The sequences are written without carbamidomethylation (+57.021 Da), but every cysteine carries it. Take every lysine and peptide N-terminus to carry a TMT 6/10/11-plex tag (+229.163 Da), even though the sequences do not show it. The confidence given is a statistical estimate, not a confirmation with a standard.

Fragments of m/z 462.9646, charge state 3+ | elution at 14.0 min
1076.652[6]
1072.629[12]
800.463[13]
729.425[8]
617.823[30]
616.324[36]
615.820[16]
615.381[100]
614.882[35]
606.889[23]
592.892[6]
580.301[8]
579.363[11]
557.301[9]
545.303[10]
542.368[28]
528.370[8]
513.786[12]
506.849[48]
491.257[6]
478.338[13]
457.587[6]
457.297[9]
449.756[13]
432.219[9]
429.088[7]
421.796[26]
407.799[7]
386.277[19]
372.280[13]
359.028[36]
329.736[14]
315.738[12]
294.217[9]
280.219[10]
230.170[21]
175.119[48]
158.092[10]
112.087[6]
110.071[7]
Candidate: KALALGAER (confident)
PTMs: only the fixed ones | Calculated mass: 1385.8760 Da | Precursor error: -2.9 ppm | Matched intensity: 42% | Bond coverage: 8 of 8 | Protein's organism: Chaetomium thermophilum | Neutral mass: 1385.872 Da | Order not shown by the fragments: none
Fragment assignments: 112.087 = imm R-NH3, 158.092 = y1-NH3, 175.119 = y1, 230.170 = tag ion, 294.217 = b1++, 329.736 = b2++, 386.277 = b3++, 421.796 = b4++, 432.219 = y4, 478.338 = b5++, 506.849 = b6++, 542.368 = b7++, 545.303 = y5, 606.889 = b8++, 729.425 = y7, 800.463 = y8

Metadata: The sample was sourced from Thermochaetoides thermophila. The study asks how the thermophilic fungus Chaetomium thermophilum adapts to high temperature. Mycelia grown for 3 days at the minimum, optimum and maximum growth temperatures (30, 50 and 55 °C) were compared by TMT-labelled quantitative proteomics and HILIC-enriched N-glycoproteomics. Experimental condition: strain: CGMCC 3.17990; material: mycelium; medium: CCM medium; time: 3 days growth; temperature: 30, 50 and 55 °C mixed in one TMT set; fraction: 5. Cleaved with trypsin. The fragmentation method was HCD, and the measurements were made on Q Exactive Plus.